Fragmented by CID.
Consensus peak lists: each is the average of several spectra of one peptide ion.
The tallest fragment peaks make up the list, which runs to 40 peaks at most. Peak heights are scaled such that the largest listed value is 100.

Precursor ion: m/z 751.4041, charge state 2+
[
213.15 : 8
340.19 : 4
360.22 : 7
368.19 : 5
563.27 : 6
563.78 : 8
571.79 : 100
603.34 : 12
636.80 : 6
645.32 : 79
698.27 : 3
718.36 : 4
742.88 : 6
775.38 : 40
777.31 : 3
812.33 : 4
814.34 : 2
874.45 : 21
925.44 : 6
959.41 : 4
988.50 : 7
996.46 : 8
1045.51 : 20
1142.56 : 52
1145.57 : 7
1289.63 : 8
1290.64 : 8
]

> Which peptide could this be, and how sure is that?
IVFPGNVGDNSALAK
Probability: 0.99

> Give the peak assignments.
b2 at 213.15 | b3 at 360.22 | internal PGNV at 368.19 | y12-NH3++ at 563.27 | y12-NH3++ isotope at 563.78 | y12++ at 571.79 | y6 at 603.34 | y13-NH3++ at 636.80 | y13++ at 645.32 | y7 at 718.36 | p-NH3++ at 742.88 | y8 at 775.38 | y9 at 874.45 | y10 at 988.50 | b10-NH3 at 996.46 | y11 at 1045.51 | y12 at 1142.56 | y13 at 1289.63 | y13 isotope at 1290.64

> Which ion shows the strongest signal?
The peak at m/z 571.79 comes from y12++, that is, the last 12 residues (PGNVGDNSALAK), charge 2+.